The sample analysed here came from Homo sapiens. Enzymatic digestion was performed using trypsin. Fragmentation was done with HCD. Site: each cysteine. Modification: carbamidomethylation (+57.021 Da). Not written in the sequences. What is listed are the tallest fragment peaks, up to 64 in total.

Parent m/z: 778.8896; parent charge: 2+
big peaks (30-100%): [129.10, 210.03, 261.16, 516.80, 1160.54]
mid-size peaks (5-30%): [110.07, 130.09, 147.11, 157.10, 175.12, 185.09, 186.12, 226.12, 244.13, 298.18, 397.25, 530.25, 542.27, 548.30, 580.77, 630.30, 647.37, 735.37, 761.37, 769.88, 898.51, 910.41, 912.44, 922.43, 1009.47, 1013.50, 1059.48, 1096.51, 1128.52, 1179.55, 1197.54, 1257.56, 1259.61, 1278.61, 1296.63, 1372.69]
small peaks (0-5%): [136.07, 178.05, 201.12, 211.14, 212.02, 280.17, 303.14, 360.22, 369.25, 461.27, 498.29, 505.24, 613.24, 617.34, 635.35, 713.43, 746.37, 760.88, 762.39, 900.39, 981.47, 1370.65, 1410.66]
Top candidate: SPIVTHCN(deam)VSTVNK - 99%
Theoretical neutral mass: 1555.7664 Da
Error: -1.2 ppm
Cleavages seen: 12 of 13
From protein: Sodium- and chloride-dependent neutral and basic amino acid transporter B(0+) (SLC6A14, Q9UN76)
Organism: Homo sapiens
Observed mass: 1555.765 Da
Peak labels: y1 +K = 147.11 | y2 +N = 261.16 | y3 +V = 360.22 | y4 +T = 461.27 | y5 +S = 548.30 | y6 +V = 647.37 | y8 +CN(deam) = 922.43 | y9 +H = 1059.48 | y9++ = 530.25 | y10 +T = 1160.54 | y10++ = 580.77 | y11 +V = 1259.61 | y11++ = 630.30 | y12 +I = 1372.69 | y13++ +P = 735.37 | b2 +SP = 185.09 | b3 +I = 298.18 | b4 +V = 397.25 | b5 +T = 498.29 | b6 +H = 635.35 | b8 +CN(deam) = 910.41 | b9 +V = 1009.47 | b9++ = 505.24 | b10 +S = 1096.51 | b11 +T = 1197.54 | b12 +V = 1296.63 | b13 +N = 1410.66 | y1-H2O = 129.10 | y1-NH3 = 130.09 | y2-NH3 = 244.13 | b3-H2O = 280.17 | b6-H2O = 617.34 | b11-H2O = 1179.55 | b12-H2O = 1278.61 | a2 = 157.10 | a4 = 369.25 | parent-H2O++ = 769.88 | int(VT) = 201.12 | int(PI) = 211.14 | Imm-H = 110.07